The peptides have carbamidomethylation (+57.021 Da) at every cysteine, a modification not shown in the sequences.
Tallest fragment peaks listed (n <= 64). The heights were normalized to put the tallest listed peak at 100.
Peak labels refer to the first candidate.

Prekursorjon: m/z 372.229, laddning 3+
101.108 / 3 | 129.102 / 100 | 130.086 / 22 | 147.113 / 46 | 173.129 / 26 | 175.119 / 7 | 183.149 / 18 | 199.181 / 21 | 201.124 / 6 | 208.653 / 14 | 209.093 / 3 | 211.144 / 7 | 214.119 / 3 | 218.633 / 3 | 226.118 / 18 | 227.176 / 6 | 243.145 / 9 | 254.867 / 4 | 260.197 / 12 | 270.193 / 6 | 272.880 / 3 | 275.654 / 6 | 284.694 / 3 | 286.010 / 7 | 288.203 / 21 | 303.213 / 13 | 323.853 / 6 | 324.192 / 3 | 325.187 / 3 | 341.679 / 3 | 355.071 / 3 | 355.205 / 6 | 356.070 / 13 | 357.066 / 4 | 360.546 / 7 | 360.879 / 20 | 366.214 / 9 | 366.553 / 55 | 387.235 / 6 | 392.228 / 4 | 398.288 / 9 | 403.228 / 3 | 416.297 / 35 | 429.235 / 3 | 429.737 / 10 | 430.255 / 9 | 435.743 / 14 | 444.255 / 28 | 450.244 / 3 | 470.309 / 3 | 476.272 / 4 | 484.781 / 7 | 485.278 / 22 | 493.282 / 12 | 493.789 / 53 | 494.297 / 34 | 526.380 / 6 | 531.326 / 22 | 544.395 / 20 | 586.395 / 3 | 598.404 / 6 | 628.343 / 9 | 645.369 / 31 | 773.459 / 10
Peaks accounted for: 147.113 is y1, 303.213 is y2, 416.297 is y3, 208.653 is y3^2, 531.326 is y4, 645.369 is y5, 773.459 is y6, 387.235 is y6^2, 444.255 is y7^2, 493.789 is y8^2, 470.309 is b4, 484.781 is b8^2, 129.102 is y1-H2O, 130.086 is y1-NH3, 398.288 is y3-H2O, 628.343 is y5-NH3, 435.743 is y7-NH3^2, 485.278 is y8-NH3^2, 211.144 is b2-NH3, 325.187 is b3-NH3, 341.679 is b6-NH3^2, 476.272 is b8-NH3^2, 101.108 is a1, 366.553 is p-NH3^3, 214.119 is int. VN, 243.145 is int. NK, 270.193 is int. IR
Proposed sequence: KVNKNDIRK
Est. probability: 0.99
Formula: C47H87N17O14
Explained intensity: 60%
Taxon: Homo sapiens
Measured neutral mass: 1113.665 Da

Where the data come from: organism=Homo sapiens. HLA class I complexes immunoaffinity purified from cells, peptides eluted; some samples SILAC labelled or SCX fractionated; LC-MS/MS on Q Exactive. Experimental condition: strain: SUP-B15; material: cells; extract: HLA class I bound peptides (immunoprecipitation); method: Q Exactive. Fragmentation used: HCD.